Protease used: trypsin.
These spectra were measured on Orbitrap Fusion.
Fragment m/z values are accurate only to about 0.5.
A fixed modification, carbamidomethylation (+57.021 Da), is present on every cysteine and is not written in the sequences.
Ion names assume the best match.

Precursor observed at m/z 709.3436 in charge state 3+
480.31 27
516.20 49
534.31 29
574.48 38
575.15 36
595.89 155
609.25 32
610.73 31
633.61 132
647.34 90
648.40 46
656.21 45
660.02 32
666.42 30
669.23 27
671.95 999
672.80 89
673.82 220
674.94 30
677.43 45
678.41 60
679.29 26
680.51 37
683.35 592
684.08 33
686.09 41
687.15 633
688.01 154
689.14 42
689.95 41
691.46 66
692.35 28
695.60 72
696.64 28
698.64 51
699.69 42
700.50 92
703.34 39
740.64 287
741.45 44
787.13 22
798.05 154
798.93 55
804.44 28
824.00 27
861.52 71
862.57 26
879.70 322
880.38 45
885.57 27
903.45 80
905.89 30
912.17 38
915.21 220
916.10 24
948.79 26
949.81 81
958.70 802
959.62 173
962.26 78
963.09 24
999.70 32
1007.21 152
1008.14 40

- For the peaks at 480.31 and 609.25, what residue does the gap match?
  It works out to 128.94, which fits glutamate (E) (residue mass 129.04).

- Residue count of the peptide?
  Its length is 18 residues.

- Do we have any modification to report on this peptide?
  No modifications to list.

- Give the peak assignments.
  480.31: y4
609.25: y5
683.35: y11 2+
740.64: y12 2+
798.05: y13 2+
879.70: y14 2+
915.21: y15 2+
958.70: y16 2+
1007.21: y17 2+
671.95: y17 3+
647.34: b6
648.40: b6 iso1

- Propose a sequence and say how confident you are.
  * LPSAYDNRPLNFEEFEGK (prob. 0.98)

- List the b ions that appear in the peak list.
  b6.

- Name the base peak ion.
  Peak m/z 671.95 -> y17 3+: the last 17 residues (PSAYDNRPLNFEEFEGK), charge 3+.